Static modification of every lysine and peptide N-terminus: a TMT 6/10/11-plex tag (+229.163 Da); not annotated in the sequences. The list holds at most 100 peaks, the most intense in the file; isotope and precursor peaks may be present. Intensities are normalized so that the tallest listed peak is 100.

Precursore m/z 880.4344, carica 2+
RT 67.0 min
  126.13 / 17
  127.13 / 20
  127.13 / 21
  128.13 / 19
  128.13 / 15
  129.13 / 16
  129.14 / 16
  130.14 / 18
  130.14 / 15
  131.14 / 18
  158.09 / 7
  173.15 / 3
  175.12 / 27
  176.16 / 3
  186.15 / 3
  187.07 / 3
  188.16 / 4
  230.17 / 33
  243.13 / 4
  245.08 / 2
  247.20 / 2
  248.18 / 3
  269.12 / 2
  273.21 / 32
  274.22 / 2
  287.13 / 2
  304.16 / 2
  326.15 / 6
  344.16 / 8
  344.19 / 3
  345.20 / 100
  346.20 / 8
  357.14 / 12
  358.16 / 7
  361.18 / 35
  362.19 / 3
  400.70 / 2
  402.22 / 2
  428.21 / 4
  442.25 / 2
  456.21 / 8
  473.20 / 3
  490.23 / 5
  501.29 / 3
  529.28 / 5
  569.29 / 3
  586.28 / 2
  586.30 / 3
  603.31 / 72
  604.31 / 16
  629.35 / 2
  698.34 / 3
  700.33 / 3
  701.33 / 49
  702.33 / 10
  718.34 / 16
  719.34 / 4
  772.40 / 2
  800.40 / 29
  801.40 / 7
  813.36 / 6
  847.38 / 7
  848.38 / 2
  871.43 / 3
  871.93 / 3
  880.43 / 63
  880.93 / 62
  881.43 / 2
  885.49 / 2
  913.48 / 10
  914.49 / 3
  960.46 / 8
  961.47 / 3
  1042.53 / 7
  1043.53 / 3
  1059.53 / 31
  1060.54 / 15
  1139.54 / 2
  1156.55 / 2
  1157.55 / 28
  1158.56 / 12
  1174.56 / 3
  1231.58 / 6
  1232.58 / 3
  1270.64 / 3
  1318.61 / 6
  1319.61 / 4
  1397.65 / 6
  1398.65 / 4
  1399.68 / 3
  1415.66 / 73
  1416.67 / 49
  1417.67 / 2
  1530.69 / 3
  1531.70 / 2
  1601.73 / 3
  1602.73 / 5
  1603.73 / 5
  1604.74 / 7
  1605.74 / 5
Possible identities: {"DPSGDVIEDLEGER": "99%"}
PTMs: only the fixed ones
Formula: C70[13C]4H119N18[15N]O30
Theoretical neutral mass: 1758.8475 Da
Precursor mass error: +3.8 ppm
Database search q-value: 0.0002
From protein: Hulk, isoform F (hlk, E1JGY6)
Protein positions: 1231-1244
Identified fragments: 126.13: reporter ion | 127.13: reporter ion | 127.13: reporter ion | 128.13: reporter ion | 128.13: reporter ion | 129.13: reporter ion | 129.14: reporter ion | 130.14: reporter ion | 130.14: reporter ion | 131.14: reporter ion | 158.09: y1-NH3 | 175.12: y1 | 187.07: int. EG | 230.17: cleaved tag | 243.13: int. IE | 245.08: int. ED | 287.13: y2-NH3 | 304.16: y2 | 344.16: y3-NH3 | 345.20: b1 | 346.20: b1+i | 357.14: int. PSGD | 358.16: int. IED | 361.18: y3 | 362.19: y3+i | 442.25: b2 | 456.21: int. PSGDV | 473.20: y4-NH3 | 490.23: y4 | 501.29: a3 | 529.28: b3 | 569.29: int. PSGDVI | 586.28: y5-NH3 | 586.30: b4 | 603.31: y5 | 604.31: y5+i | 700.33: y6-H2O | 701.33: b5 | 702.33: b5+i | 718.34: y6 | 719.34: y6+i | 772.40: a6 | 800.40: b6 | 801.40: b6+i | 847.38: y7 | 848.38: y7+i | 871.43: parent-H2O(2+) | 871.93: parent-H2O(2+)+i | 880.43: parent(2+) | 880.93: parent(2+)+i | 881.43: parent(2+)+2i | 885.49: a7 | 913.48: b7 | 914.49: b7+i | 960.46: y8 | 961.47: y8+i | 1042.53: b8 | 1043.53: b8+i | 1059.53: y9 | 1060.54: y9+i | 1139.54: b9-H2O | 1156.55: y10-H2O | 1157.55: b9 | 1158.56: b9+i | 1174.56: y10 | 1231.58: y11 | 1232.58: y11+i | 1270.64: b10 | 1318.61: y12 | 1319.61: y12+i | 1397.65: y13-H2O | 1398.65: y13-H2O+i | 1399.68: b11 | 1415.66: y13 | 1416.67: y13+i | 1417.67: y13+2i

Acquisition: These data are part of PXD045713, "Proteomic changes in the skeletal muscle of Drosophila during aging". In terms of species, the sample is from Drosophila melanogaster. Enzyme used for proteolysis: trypsin. Instrument: Orbitrap Fusion, HCD.